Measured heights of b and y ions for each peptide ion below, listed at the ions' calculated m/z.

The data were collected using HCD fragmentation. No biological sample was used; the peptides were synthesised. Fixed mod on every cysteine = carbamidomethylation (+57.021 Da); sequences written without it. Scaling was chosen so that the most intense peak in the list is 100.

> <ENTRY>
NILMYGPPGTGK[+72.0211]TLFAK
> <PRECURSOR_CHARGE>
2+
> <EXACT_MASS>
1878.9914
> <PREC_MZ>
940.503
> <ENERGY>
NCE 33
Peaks
[147.113, 7] <y1> | [218.150, 9] <y2> | [228.134, 94] <b2> | [341.218, 100] <b3> | [365.218, 8] <y3> | [472.259, 11] <b4> | [478.302, 5] <y4> | [546.308, 5] <y10++> | [579.350, 10] <y5> | [594.835, 28] <y11++> |
[623.346, 4] <y12++> | [692.344, 4] <b6> | [779.466, 3] <y6> | [836.488, 12] <y7> | [937.535, 6] <y8> | [994.557, 12] <y9> | [1091.609, 31] <y10> | [1188.662, 81] <y11> | [1245.684, 68] <y12> | [1408.747, 33] <y13> |
[1539.788, 14] <y14> | [1652.872, 3] <y15>
$$$$

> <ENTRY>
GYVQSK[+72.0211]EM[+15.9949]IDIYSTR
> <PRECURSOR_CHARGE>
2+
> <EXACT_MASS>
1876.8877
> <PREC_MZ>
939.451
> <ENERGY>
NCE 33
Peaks
[175.119, 63] <y1> | [221.092, 100] <b2> | [276.167, 17] <y2> | [320.160, 46] <b3> | [363.199, 66] <y3> | [448.219, 9] <b4> | [526.262, 98] <y4> | [620.282, 12] <b10++> | [639.346, 86] <y5> | [754.373, 81] <y6> |
[867.457, 51] <y7> | [1014.492, 29] <y8> | [1143.535, 64] <y9> | [1343.651, 31] <y10> | [1430.683, 50] <y11> | [1558.742, 22] <y12>
$$$$

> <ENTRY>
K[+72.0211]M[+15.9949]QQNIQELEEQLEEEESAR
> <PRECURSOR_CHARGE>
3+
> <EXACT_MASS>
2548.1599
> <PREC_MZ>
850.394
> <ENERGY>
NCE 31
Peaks
[175.119, 84] <y1> | [246.156, 43] <y2> | [333.188, 44] <y3> | [348.159, 32] <b2> | [359.663, 17] <b5++> | [360.662, 6] <y6++> | [416.205, 31] <b6++> | [462.231, 19] <y4> | [476.217, 12] <b3> | [480.234, 21] <b7++> |
[544.756, 72] <b8++> | [591.273, 32] <y5> | [601.298, 24] <b9++> | [604.276, 17] <b4> | [718.319, 42] <b5> | [720.316, 59] <y6> | [794.370, 21] <b12++> | [831.403, 73] <b6> | [849.358, 100] <y7> | [850.912, 45] <b13++> |
[915.433, 11] <b14++> | [916.431, 3] <y15++> | [959.461, 16] <b7> | [962.443, 62] <y8> | [1037.482, 3] <y17++> | [1044.475, 2] <b16++> | [1088.504, 40] <b8> | [1090.501, 46] <y9> | [1219.544, 50] <y10> | [1330.631, 9] <b10> |
[1348.586, 28] <y11> | [1459.673, 1] <b11> | [1461.670, 6] <y12> | [1590.713, 21] <y13> | [1718.771, 2] <y14>
$$$$

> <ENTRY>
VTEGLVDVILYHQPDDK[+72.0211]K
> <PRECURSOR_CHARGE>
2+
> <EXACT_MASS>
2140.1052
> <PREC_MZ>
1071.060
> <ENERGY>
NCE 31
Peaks
[147.113, 24] <y1> | [201.123, 39] <b2> | [330.166, 7] <b3> | [347.229, 88] <y2> | [387.187, 34] <b4> | [462.256, 18] <y3> | [500.271, 62] <b5> | [577.283, 5] <y4> | [599.340, 21] <b6> | [608.304, 10] <y9++> |
[664.846, 6] <y10++> | [670.366, 1] <b12++> | [674.336, 100] <y5> | [714.367, 60] <b7> | [771.894, 14] <y12++> | [802.394, 19] <y6> | [813.435, 25] <b8> | [821.428, 22] <y13++> | [906.481, 13] <y15++> | [926.519, 8] <b9> |
[939.453, 49] <y7> | [971.002, 6] <y16++> | [1021.526, 5] <y17++> | [1039.603, 8] <b10> | [1102.516, 47] <y8> | [1202.667, 3] <b11> | [1215.600, 54] <y9> | [1328.684, 37] <y10> | [1339.726, 11] <b12> | [1427.753, 24] <y11> |
[1467.784, 15] <b13> | [1542.780, 47] <y12> | [1641.848, 22] <y13> | [1679.864, 1] <b15> | [1754.932, 2] <y14> | [1794.891, 10] <b16> | [1811.954, 4] <y15> | [1995.007, 1] <b17>
$$$$

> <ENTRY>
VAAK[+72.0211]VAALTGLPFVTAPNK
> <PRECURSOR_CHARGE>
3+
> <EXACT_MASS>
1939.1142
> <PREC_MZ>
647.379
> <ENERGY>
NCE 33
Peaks
[147.113, 8] <y1> | [171.113, 20] <b2> | [242.150, 10] <b3> | [261.156, 70] <y2> | [342.208, 4] <b7++> | [358.208, 69] <y3> | [429.246, 24] <y4> | [437.245, 47] <y8++> | [442.266, 24] <b4> | [530.293, 37] <y5> |
[612.372, 21] <b6> | [629.362, 38] <y6> | [629.364, 38] <y12++> | [683.409, 41] <b7> | [776.430, 31] <y7> | [796.493, 11] <b8> | [873.483, 100] <y8> | [954.562, 5] <b10> | [1043.588, 8] <y10>
$$$$